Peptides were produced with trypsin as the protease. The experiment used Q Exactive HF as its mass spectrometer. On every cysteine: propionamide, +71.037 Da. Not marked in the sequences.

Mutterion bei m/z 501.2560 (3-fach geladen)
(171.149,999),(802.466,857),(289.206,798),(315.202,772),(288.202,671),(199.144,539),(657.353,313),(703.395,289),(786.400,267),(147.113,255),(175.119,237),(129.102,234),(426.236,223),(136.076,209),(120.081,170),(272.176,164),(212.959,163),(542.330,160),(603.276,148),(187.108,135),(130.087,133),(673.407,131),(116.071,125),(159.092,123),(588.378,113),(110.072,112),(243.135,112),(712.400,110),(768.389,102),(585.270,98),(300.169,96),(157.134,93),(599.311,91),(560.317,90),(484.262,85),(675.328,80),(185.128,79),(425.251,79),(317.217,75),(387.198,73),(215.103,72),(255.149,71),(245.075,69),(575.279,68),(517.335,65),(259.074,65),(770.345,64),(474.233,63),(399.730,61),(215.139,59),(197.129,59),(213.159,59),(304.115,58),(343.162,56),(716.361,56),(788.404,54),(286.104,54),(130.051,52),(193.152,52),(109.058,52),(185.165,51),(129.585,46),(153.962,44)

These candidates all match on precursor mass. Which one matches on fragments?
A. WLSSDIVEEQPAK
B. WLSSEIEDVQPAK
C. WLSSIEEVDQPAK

B.

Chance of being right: 99%
Peak assignments:
147.113: y1 +K
315.202: y3 +PA
542.330: y5 +VQ
657.353: y6 +D
786.400: y7 +E
300.169: b2 +WL
387.198: b3 +S
474.233: b4 +S
603.276: b5 +E
716.361: b6 +I
129.102: y1-H2O
130.087: y1-NH3
425.251: y4-H2O
426.236: y4-NH3
768.389: y7-H2O
585.270: b5-H2O
272.176: a2
575.279: a5
286.104: internal-SSE-H2O
304.115: internal-SSE
343.162: internal-DVQ
159.092: imm(W)
Likely co-fragmented peptide: VVVDALSGLK (2+), giving b2 199.144, y3 317.217, y5 517.335, y7 703.395, y8 802.466